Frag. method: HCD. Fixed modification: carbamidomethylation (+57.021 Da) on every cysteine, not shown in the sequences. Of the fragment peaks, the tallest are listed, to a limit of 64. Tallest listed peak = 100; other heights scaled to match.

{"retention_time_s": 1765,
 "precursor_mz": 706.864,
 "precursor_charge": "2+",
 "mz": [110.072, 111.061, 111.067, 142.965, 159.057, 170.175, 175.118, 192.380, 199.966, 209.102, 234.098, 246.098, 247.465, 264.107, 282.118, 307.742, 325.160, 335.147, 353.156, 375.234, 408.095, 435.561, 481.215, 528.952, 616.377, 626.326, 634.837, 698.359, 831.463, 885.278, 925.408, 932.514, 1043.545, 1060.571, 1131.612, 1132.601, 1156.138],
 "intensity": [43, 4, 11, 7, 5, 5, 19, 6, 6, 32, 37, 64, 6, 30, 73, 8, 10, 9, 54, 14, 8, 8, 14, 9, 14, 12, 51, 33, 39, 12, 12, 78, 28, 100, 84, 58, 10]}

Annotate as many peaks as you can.
175.118 y1, 375.234 y3, 616.377 y5, 831.463 y7, 932.514 y8, 1060.571 y9, 1131.612 y10, 634.837 y11 2+, 282.118 b3, 353.156 b4, 481.215 b5, 335.147 b7 2+, 1043.545 y9-NH3, 626.326 y11-NH3 2+, 264.107 b3-H2O, 325.160 a4, 209.102 int(HA), 110.072 H immonium

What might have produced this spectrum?
GSHAQTSQIQSIR
Confidence: secure, 99%
Lower-ranked matches: none found

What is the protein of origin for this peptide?
Beta-crystallin A3 (CRYBA1, P05813), residues 199 to 211.

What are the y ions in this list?
y1, y3, y5, y7, y8, y9, y10 and y11.